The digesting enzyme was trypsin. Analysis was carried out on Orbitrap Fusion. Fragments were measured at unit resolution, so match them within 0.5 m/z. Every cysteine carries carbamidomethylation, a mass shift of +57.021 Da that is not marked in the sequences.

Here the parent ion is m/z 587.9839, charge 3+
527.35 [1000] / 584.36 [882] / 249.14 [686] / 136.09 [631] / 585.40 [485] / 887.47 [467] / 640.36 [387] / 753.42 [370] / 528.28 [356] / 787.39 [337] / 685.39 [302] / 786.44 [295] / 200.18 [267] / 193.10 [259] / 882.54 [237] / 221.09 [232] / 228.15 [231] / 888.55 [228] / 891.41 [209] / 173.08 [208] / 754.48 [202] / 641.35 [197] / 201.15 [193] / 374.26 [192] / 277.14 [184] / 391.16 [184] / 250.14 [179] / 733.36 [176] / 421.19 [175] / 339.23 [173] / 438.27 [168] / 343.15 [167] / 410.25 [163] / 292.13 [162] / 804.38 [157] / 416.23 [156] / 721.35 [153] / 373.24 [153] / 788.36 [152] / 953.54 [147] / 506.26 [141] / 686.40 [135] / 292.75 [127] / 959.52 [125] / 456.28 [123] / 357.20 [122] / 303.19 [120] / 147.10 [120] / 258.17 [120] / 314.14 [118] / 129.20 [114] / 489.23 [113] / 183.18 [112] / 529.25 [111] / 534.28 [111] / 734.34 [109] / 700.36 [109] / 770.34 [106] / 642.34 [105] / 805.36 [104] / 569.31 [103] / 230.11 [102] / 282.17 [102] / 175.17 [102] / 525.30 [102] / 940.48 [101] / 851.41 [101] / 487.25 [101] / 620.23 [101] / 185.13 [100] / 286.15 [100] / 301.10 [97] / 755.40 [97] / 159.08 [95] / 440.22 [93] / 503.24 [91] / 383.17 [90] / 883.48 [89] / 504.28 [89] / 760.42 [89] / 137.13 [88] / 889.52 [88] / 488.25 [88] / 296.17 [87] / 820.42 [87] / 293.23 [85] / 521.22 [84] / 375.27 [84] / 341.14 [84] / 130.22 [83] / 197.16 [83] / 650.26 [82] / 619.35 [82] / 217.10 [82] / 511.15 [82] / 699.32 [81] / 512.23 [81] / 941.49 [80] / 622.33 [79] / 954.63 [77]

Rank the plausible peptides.
1. YINLDNAATTTPLAGVK	very strong

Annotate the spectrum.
[(136.09, "Y immonium"), (147.10, "y(1)"), (228.15, "y(2)-H2O"), (249.14, "a(2)"), (277.14, "b(2)"), (286.15, "y(3)-NH3"), (303.19, "y(3)"), (357.20, "y(4)-NH3"), (374.26, "y(4)"), (391.16, "b(3)"), (438.27, "b(8)^2"), (487.25, "y(5) or b(4)-NH3"), (584.36, "y(6)"), (619.35, "b(5)"), (685.39, "y(7)"), (733.36, "b(6)"), (734.34, "b(6) iso1"), (786.44, "y(8)"), (787.39, "b(7)-NH3"), (788.36, "b(7)-NH3 iso1"), (804.38, "b(7)"), (805.36, "b(7) iso1"), (887.47, "y(9)"), (888.55, "y(9) iso1")]

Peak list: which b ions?
b2, b3, b5, b6, b7 and b8.

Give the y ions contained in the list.
y1, y3, y4, y6, y7, y8 and y9.

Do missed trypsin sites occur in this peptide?
Missed cleavages: none.

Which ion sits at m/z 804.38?
What appears at m/z 804.38 is b(7), namely the first 7 residues (YINLDNA), charge 1+.